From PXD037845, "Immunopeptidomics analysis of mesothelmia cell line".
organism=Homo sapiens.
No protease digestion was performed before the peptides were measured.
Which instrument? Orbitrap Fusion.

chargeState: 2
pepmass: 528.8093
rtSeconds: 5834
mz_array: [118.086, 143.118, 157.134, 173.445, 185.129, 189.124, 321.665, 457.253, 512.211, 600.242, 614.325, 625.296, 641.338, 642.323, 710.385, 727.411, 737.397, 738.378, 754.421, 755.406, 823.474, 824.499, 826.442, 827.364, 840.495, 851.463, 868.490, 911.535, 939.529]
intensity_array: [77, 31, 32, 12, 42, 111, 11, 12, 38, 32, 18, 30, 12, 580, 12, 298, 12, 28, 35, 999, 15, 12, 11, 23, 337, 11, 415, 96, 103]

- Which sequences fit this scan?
  REQDLILAV
Confidence in the match: almost certain

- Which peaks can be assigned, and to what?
  118.086 = y1, 157.134 = int LA-CO, 185.129 = int LA, 189.124 = y2, 321.665 = b5++, 512.211 = b4-NH3, 614.325 = a5, 625.296 = b5-NH3, 642.323 = b5, 727.411 = a6, 737.397 = b6-H2O, 738.378 = b6-NH3, 755.406 = b6, 840.495 = a7, 851.463 = b7-NH3, 868.490 = b7, 911.535 = a8, 939.529 = b8

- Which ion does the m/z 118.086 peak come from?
  The ion at m/z 118.086 is y1, corresponding to the last residue (V), charge 1+.

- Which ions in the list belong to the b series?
  b5, b6, b7 and b8.

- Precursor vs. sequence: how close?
  The expected m/z is 528.8060, making the error +6.2 ppm.